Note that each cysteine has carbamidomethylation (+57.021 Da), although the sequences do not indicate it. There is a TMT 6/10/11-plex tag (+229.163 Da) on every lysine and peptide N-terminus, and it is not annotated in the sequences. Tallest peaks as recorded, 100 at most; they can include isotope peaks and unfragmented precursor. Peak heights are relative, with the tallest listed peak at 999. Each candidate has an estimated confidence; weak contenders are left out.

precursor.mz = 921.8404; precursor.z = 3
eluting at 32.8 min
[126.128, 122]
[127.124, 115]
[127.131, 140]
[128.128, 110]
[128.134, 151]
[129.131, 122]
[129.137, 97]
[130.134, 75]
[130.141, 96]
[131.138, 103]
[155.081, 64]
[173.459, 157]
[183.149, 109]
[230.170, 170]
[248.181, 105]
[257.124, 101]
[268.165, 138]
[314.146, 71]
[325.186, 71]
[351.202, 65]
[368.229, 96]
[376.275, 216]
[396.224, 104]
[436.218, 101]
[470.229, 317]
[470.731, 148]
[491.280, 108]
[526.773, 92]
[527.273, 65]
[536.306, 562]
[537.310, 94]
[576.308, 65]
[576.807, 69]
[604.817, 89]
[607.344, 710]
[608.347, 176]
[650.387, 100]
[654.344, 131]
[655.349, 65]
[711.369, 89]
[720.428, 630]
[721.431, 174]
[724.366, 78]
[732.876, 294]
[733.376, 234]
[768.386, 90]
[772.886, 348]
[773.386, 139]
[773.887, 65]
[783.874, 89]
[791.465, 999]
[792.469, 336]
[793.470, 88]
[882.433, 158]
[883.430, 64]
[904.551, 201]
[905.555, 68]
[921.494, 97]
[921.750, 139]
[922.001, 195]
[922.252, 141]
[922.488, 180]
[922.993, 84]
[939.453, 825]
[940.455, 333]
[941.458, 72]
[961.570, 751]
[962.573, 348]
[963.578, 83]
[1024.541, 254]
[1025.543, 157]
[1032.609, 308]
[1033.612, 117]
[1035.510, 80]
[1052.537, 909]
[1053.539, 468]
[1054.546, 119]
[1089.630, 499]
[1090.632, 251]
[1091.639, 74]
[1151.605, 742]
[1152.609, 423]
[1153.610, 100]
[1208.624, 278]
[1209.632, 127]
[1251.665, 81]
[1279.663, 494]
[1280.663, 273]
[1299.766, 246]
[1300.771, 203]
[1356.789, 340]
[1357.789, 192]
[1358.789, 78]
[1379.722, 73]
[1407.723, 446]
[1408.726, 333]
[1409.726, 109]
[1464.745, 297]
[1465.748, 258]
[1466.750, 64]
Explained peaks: 376.275 = y1 +K; 536.306 = y2 +C; 607.344 = y3 +A; 720.428 = y4 +L; 791.465 = y5 +A; 904.551 = y6 +I; 961.570 = y7 +G; 1032.609 = y8 +A; 1089.630 = y9 +G; 1299.766 = y11 +PL; 650.387 = y11 2+; 1356.789 = y12 +G; 491.280 = b2 +NF; 654.344 = b3 +Y; 711.369 = b4 +G; 768.386 = b5 +G; 882.433 = b6 +N; 939.453 = b7 +G; 1052.537 = b8 +I; 1151.605 = b9 +V; 1208.624 = b10 +G; 1279.663 = b11 +A; 1407.723 = b12 +Q; 1464.745 = b13 +G; 1035.510 = b8-NH3; 1024.541 = a8; 1251.665 = a11; 1379.722 = a12; 155.081 = internal GP; 257.124 = internal GAQ; 268.165 = internal GPL; 314.146 = internal GAQG; 325.186 = internal GPLG; 396.224 = internal QGPL; 230.170 = whole tag; 126.128 = reporter; 127.124 = reporter; 127.131 = reporter; 128.128 = reporter; 128.134 = reporter; 129.131 = reporter; 129.137 = reporter; 130.134 = reporter; 130.141 = reporter; 131.138 = reporter; 537.310 = y2 isotope; 608.347 = y3 isotope; 655.349 = b3 isotope; 721.431 = y4 isotope; 792.469 = y5 isotope; 793.470 = y5 2nd isotope; 883.430 = b6 isotope; 905.555 = y6 isotope; 940.455 = b7 isotope; 941.458 = b7 2nd isotope; 962.573 = y7 isotope; 963.578 = y7 2nd isotope; 1025.543 = a8 isotope; 1033.612 = y8 isotope; 1053.539 = b8 isotope; 1054.546 = b8 2nd isotope; 1090.632 = y9 isotope; 1091.639 = y9 2nd isotope; 1152.609 = b9 isotope; 1153.610 = b9 2nd isotope; 1209.632 = b10 isotope; 1280.663 = b11 isotope; 1300.771 = y11 isotope; 1357.789 = y12 isotope; 1358.789 = y12 2nd isotope; 1408.726 = b12 isotope; 1409.726 = b12 2nd isotope; 1465.748 = b13 isotope; 1466.750 = b13 2nd isotope
Matches:
#1 NFYGGNGIVGAQGPLGAGIALACK (prob. 99%)
Modified residues: only the fixed ones; Share of listed intensity explained: 83%; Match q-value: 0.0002

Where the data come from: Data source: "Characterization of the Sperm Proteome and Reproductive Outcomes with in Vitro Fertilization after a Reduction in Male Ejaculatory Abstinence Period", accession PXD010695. Sample: Homo sapiens. The sample: material: sperm from semen; clinical group: normal. Peptides were generated by digestion with trypsin. The instrument in this experiment was Orbitrap Fusion; ions were fragmented by HCD.